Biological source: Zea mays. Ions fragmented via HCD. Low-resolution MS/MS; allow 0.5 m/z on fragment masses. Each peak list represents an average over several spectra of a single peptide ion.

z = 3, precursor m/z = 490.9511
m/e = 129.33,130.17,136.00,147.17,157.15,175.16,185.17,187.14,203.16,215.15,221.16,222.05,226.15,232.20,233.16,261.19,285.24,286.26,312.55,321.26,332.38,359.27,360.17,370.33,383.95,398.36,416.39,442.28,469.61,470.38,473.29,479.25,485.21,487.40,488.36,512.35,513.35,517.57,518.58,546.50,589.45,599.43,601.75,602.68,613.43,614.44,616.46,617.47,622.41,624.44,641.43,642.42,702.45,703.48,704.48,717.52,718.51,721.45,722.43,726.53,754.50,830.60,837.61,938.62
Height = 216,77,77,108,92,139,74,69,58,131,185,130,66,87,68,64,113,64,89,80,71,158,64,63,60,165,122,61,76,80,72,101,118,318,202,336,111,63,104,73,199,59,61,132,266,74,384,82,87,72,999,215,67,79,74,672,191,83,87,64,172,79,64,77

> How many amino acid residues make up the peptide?
It has 12 residues.

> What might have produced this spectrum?
RQLNELTEALRK (confidence 99%)

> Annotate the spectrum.
641.43 b5, 717.52 y6, 616.46 y5, 512.35 b4, 487.40 y4, 613.43 a5, 642.42 b5 isotope, 718.51 y6 isotope, 754.50 b6, 398.36 b3, 359.27 y6²⁺, 416.39 y3, 485.21 parent-H2O³⁺, 285.24 b2, 513.35 b4 isotope, 147.17 y1, 617.47 y5 isotope, 321.26 b5²⁺, 470.38 y4-NH3, 830.60 y7, 624.44 b5-NH3, 837.61 b7-H2O, 370.33 a3, 599.43 y5-NH3

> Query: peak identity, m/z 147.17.
At m/z 147.17: y1, corresponding to the last residue (K), charge 1+.

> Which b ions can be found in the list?
b2, b3, b4, b5 and b6.